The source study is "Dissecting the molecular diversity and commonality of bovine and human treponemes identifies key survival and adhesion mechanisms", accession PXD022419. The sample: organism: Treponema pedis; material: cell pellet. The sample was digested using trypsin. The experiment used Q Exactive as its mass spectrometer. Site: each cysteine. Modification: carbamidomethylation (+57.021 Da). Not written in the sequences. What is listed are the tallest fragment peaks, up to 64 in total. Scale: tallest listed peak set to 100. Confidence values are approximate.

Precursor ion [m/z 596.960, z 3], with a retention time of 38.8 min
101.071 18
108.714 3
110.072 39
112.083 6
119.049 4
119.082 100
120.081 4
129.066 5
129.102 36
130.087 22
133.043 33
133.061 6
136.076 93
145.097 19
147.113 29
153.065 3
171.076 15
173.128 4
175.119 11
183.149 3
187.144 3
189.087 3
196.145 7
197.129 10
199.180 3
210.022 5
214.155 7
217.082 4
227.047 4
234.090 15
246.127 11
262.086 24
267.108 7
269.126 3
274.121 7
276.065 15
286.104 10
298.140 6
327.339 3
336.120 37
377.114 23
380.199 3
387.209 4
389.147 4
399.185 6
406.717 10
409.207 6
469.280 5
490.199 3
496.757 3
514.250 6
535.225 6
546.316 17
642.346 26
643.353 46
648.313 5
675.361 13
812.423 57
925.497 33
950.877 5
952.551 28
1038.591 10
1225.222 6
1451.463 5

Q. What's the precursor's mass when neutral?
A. From (m/z − 1.00728) × 3 we get 1787.858 Da.

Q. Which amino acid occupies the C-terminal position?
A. Lysine (K)

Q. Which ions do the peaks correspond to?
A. 101.071 [immonium Q], 110.072 [immonium H], 129.102 [y1-H2O], 130.087 [y1-NH3], 133.043 [immonium C(cam)], 147.113 [y1], 234.090 [a2], 262.086 [b2], 377.114 [int. CTD], 389.147 [int. DCI], 406.717 [y7^2], 490.199 [int. TDCI], 546.316 [y5], 675.361 [y6], 812.423 [y7], 925.497 [y8], 1038.591 [y9]

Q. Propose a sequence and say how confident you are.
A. TCTDCILIHEGQTLK (confidence 99%)

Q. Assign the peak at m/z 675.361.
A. The ion y6 accounts for m/z 675.361: the last 6 residues (EGQTLK), charge 1+.